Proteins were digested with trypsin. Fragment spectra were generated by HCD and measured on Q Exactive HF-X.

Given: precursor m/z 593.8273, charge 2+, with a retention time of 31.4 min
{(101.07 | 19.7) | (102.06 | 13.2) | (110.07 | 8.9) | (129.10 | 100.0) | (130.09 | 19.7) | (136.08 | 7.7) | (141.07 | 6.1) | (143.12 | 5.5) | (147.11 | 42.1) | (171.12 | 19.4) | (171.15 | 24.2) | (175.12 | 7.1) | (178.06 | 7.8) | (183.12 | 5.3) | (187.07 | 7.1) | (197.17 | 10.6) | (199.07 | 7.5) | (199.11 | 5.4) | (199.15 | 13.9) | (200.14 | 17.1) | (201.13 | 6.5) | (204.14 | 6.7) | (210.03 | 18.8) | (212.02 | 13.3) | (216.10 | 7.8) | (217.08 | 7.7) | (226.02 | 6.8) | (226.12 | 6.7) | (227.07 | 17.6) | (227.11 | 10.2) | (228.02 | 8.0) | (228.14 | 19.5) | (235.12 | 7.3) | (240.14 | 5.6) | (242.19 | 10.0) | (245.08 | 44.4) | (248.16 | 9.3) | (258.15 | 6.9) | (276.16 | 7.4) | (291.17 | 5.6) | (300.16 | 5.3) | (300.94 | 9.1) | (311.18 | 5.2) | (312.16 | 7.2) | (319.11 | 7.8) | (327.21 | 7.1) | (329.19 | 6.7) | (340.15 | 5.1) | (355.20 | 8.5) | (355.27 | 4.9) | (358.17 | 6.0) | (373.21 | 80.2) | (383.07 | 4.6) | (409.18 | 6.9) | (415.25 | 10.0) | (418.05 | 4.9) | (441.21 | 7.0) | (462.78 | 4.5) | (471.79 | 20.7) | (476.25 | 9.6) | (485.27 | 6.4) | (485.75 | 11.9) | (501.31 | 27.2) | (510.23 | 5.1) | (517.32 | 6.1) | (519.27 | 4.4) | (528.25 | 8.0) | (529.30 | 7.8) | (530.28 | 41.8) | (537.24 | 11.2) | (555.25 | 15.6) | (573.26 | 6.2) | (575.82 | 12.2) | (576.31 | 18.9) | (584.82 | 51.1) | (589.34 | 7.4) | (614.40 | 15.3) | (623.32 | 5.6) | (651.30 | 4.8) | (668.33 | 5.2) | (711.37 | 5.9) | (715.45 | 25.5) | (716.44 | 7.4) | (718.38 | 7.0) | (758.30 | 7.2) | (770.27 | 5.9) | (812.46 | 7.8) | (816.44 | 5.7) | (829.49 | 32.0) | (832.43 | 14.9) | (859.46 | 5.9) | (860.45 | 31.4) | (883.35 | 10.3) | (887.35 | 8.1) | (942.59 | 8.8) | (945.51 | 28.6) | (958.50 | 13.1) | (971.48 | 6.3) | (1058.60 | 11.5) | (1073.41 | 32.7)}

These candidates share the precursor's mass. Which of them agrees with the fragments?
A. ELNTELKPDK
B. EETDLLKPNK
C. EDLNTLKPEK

Best fit: C
The b and y ion matches total 2 for A, 2 for B and 13 for C.

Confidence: 0.99
Fragment assignments:
mz,ion
129.10,y1-18
373.21,y3
584.82,prec-18^2+
245.08,b2
147.11,y1
829.49,y7
501.31,y4
715.45,y6
471.79,y8^2+
130.09,y1-17
227.07,b2-18
555.25,b5-18
614.40,y5
102.06,a1
415.25,y7^2+
355.20,y3-18
529.30,y9^2+
812.46,y7-17
217.08,a2
276.16,y2
258.15,y2-18
329.19,internal-LNT
573.26,b5
358.17,b3
668.33,b6-18
311.18,internal-LNT-18
340.15,b3-18
462.78,y8-18^2+
Apparently also in the isolation window: KIINEINASGK (2+), giving y2 204.14, b2 242.19, y3 291.17, b3 355.27, y5 476.25, y6 589.34, y7 718.38, y8 832.43, y9 945.51, y10 1058.60